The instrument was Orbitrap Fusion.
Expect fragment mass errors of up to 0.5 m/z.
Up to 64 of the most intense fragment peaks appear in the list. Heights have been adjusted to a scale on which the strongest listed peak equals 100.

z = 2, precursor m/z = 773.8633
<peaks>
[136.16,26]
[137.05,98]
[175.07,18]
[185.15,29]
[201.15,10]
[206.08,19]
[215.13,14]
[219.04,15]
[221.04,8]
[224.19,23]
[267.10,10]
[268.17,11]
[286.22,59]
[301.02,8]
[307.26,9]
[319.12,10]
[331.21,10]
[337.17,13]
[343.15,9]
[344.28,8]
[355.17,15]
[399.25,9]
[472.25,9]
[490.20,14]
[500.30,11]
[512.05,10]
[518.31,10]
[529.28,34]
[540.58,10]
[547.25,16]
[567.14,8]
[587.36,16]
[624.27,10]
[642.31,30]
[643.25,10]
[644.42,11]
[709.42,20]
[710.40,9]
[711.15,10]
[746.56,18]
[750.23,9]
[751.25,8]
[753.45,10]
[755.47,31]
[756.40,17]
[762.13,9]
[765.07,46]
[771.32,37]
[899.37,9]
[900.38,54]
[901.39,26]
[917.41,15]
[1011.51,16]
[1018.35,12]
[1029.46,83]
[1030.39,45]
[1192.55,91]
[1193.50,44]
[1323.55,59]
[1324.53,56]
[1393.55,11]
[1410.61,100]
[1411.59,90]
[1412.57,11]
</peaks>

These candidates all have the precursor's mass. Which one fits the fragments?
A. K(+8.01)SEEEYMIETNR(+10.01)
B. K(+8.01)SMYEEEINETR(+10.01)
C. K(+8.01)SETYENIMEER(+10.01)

(B)
b and y ions that find a matching peak: 7 for A, 15 for B and 6 for C.

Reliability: high
Peak assignments: 1410.61 = y11; 1192.55 = y9; 1411.59 = y11 M+1; 1029.46 = y8; 1323.55 = y10; 286.22 = y2; 1324.53 = y10 M+1; 900.38 = y7; 765.07 = parent-H2O²⁺; 1030.39 = y8 M+1; 1193.50 = y9 M+1; 771.32 = y6; 529.28 = y4; 642.31 = y5; 185.15 = y1; 901.39 = y7 M+1; 136.16 = immonium Y; 224.19 = b2; 206.08 = b2-H2O; 355.17 = b3; 490.20 = a4; 337.17 = b3-H2O; 1018.35 = b8; 1393.55 = y11-NH3; 500.30 = b4-H2O; 268.17 = y2-H2O; 518.31 = b4; 624.27 = y5-H2O; 643.25 = y5 M+1